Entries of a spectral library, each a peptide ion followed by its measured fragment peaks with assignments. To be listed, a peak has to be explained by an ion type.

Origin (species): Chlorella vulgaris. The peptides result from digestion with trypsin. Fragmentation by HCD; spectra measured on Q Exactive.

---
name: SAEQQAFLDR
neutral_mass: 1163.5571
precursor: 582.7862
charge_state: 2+
mz_array: [101.071, 102.055, 120.081, 131.081, 158.092, 159.076, 175.119, 290.147, 403.229, 430.225, 550.298, 621.339, 749.395, 877.453, 1006.485]
intensity_array: [45, 56, 71, 52, 18, 54, 100, 17, 22, 15, 39, 45, 36, 23, 15]
ion: ["imm(Q)", "imm(E)", "imm(F)", "a2", "y1-17", "b2", "y1", "y2", "y3", "y7-18(2+)", "y4", "y5", "y6", "y7", "y8"]
Confidence: 99%

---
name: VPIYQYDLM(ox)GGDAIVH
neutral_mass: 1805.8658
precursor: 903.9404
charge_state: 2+
mz_array: [101.071, 110.071, 136.076, 156.077, 169.133, 183.149, 197.128, 211.144, 230.077, 237.134, 255.145, 292.129, 292.201, 301.113, 310.212, 368.229, 374.207, 377.112, 439.267, 445.280, 473.275, 502.266, 601.334, 665.325, 668.336, 751.369, 764.396, 780.354, 815.366, 854.406, 864.454, 879.429, 928.459, 979.481, 992.502, 1043.481, 1139.542, 1142.545, 1206.541, 1253.577, 1317.584, 1334.590, 1433.663, 1497.667]
intensity_array: [5, 38, 14, 100, 27, 31, 54, 25, 4, 7, 40, 20, 5, 4, 18, 4, 20, 5, 10, 10, 14, 16, 10, 8, 15, 6, 4, 7, 9, 5, 6, 7, 7, 6, 9, 10, 3, 11, 15, 6, 5, 5, 9, 11]
ion: ["imm(Q)", "imm(H)", "imm(Y)", "y1", "a2", "int. PI-28", "b2", "int. PI", "int. GGD", "y2-18", "y2", "int. YQ", "b3-18", "int. GGDA", "b3", "y3", "int. PIY", "int. M(ox)GGD", "y4", "a4", "b4", "int. PIYQ", "b5", "int. PIYQY", "y7", "y8-64", "b6", "int. PIYQYD", "y8", "y15(2+)", "y9-64", "b7", "y9", "y10-64", "b8", "y10", "b9", "y11-64", "y11", "b11", "y12-17", "y12", "y13-64", "y13"]
Confidence: 99%